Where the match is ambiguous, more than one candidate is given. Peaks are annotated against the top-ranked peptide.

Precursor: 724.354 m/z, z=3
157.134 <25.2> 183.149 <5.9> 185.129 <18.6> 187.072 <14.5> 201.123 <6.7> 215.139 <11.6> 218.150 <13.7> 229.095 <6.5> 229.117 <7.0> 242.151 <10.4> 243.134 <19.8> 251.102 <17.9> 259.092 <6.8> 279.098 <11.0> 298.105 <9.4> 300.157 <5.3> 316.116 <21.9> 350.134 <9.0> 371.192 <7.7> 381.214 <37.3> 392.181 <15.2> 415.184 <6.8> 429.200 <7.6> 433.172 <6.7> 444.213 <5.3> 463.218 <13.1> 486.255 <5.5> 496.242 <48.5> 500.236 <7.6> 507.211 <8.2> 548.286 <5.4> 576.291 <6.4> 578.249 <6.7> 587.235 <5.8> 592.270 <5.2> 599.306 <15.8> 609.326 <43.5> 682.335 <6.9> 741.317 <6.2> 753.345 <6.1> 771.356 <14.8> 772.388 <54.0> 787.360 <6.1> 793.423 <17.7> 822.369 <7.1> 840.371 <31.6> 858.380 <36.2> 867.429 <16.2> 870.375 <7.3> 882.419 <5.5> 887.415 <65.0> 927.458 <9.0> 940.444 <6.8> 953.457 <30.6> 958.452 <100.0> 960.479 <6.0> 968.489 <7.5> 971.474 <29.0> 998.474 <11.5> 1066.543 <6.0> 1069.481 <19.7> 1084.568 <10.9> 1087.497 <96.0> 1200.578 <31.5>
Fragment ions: 157.134 -> a2 | 185.129 -> b2 | 187.072 -> int GE | 201.123 -> y2-NH3 | 215.139 -> int LE-CO | 218.150 -> y2 | 229.117 -> int EV | 242.151 -> b3 | 243.134 -> int LE | 251.102 -> int DY-CO | 259.092 -> int EE | 279.098 -> int DY | 298.105 -> int GEE-H2O | 300.157 -> int LGE | 316.116 -> int GEE | 350.134 -> int ADY | 371.192 -> b4 | 381.214 -> y3 | 392.181 -> int DYL | 415.184 -> int GEEV | 429.200 -> int LGEE | 444.213 -> y7 2+ | 463.218 -> int ADYL | 496.242 -> y4 | 500.236 -> b5 | 507.211 -> int DYLD | 599.306 -> b6 | 609.326 -> y5 | 753.345 -> b8-H2O | 771.356 -> b8 | 772.388 -> y6 | 840.371 -> b9-H2O | 858.380 -> b9 | 887.415 -> y7 | 940.444 -> y8-H2O | 953.457 -> b10-H2O | 958.452 -> y8 | 971.474 -> b10 | 1066.543 -> b11-H2O | 1069.481 -> y9-H2O | 1084.568 -> b11 | 1087.497 -> y9 | 1200.578 -> y10
ID: ALGEEVGDSLLEADYLDYAK (prob. 0.99)
Chemical formula: C96H147N21O36
Calculated monoisotopic mass: 2170.0318 Da
Backbone bonds with an ion: 16 of 19
From protein: Phosphoglycerate kinase (pgk, B0MGD2)
Taxon: Anaerostipes caccae
Order not shown by the fragments: A1-L2, G7-D8, A19-K20

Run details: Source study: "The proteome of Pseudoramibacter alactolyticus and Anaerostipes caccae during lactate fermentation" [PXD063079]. Species listed for the study: Anaerostipes caccae and Pseudoramibacter alactolyticus. Sample conditions: material: cells; time: mid-exponential phase. Peptides were produced with trypsin as the protease. Tandem mass spectra were obtained on Q Exactive by means of HCD fragmentation.